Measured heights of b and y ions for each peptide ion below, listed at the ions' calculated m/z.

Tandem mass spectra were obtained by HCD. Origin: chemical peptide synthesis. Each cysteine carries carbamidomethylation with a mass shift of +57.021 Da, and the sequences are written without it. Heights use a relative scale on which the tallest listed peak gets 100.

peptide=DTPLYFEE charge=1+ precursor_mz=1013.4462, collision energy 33
217.082/19 b2
314.135/56 b3
424.171/18 y3
427.219/100 b4
587.235/17 y4
590.282/38 b5
737.350/6 b6
797.372/31 y6

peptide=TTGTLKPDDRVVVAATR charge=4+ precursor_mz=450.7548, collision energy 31
175.119/9 y1
203.103/10 b2
260.124/4 b3
276.167/2 y2
347.204/5 y3
400.223/8 y11³⁺
418.241/10 y4
436.277/11 y8²⁺
442.921/5 y12³⁺
474.256/2 b5
480.616/4 y13³⁺
493.791/59 y9²⁺
514.298/12 y14³⁺
517.309/5 y5
533.306/47 y15³⁺
551.304/8 y10²⁺
566.988/22 y16³⁺
599.831/100 y11²⁺
616.378/3 y6
642.351/3 b12²⁺
663.878/22 y12²⁺
720.420/10 y13²⁺
770.944/2 y14²⁺

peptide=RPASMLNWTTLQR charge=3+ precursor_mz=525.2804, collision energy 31
175.119/17 y1
254.161/2 b2
259.158/2 y4²⁺
303.178/14 y2
309.682/1 y5²⁺
325.198/2 b3
328.681/3 b6²⁺
385.703/6 b7²⁺
402.722/2 y6²⁺
412.230/11 b4
416.262/26 y3
478.742/7 b8²⁺
516.285/3 y8²⁺
517.309/100 y4
529.266/2 b9²⁺
543.271/61 b5
618.357/92 y5
656.355/39 b6
770.398/75 b7
804.436/28 y6
918.479/12 y7
956.477/6 b8

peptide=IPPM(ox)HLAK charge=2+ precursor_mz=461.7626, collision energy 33
147.113/60 y1
211.144/14 b2
218.150/10 y2
356.694/14 y6²⁺
405.221/100 y7²⁺
468.293/14 y4
592.291/10 b5
712.381/75 y6
809.434/13 y7

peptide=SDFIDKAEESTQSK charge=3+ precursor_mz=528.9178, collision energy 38
147.113/42 y1
203.066/81 b2
234.145/65 y2
350.135/20 b3
362.203/18 y3
463.251/25 y4
504.254/48 y9²⁺
550.283/53 y5
561.767/46 y10²⁺
618.309/28 y11²⁺
679.326/62 y6
691.844/22 y12²⁺
749.357/4 y13²⁺
777.378/6 b7
808.368/56 y7
879.405/100 y8
1007.500/18 y9
1122.527/32 y10
1235.611/3 y11

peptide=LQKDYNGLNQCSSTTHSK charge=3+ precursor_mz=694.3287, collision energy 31
147.113/11 y1
234.145/39 y2
242.150/61 b2
371.204/37 y3
374.185/5 y7²⁺
410.203/4 b7²⁺
454.201/10 y8²⁺
466.745/3 b8²⁺
472.251/24 y4
485.272/16 b4
518.230/18 y9²⁺
573.299/22 y5
575.251/18 y10²⁺
587.796/6 b10²⁺
631.793/4 y11²⁺
648.335/14 b5
660.331/51 y6
747.363/100 y7
762.378/9 b6
805.367/5 b14²⁺
819.400/17 b7
856.371/6 y15²⁺
907.394/94 y8
920.418/27 y16²⁺
932.484/9 b8
1035.452/26 y9
1046.526/9 b9
1149.495/35 y10
1319.601/6 y12